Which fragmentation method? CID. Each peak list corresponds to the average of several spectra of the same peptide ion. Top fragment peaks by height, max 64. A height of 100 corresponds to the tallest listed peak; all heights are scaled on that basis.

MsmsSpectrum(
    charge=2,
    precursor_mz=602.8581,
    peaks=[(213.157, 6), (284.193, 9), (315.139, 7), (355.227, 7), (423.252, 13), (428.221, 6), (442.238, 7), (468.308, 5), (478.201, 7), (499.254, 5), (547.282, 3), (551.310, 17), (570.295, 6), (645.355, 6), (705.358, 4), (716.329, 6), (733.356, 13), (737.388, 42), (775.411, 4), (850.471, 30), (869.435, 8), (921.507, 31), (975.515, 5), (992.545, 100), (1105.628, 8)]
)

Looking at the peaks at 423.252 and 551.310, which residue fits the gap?
A difference of 128.058 is observed; it matches glutamine (Q), residue mass 128.059.

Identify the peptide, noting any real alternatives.
  VIAALWQYIK (very high, 99%)

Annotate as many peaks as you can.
{"y8": 992.545, "y5": 737.388, "y7": 921.507, "y6": 850.471, "y4": 551.310, "y3": 423.252, "b3": 284.193, "y9": 1105.628, "b4": 355.227, "WQY internal": 478.201, "WQ internal": 315.139, "AALW internal": 442.238, "LWQ internal": 428.221, "b2": 213.157, "y8-NH3": 975.515, "b5": 468.308, "ALWQ internal": 499.254}

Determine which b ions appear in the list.
b2, b3, b4 and b5.

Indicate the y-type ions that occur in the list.
y3, y4, y5, y6, y7, y8 and y9.

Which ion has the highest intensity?
Assignment for m/z 992.545: y8, i.e. the last 8 residues (AALWQYIK), charge 1+.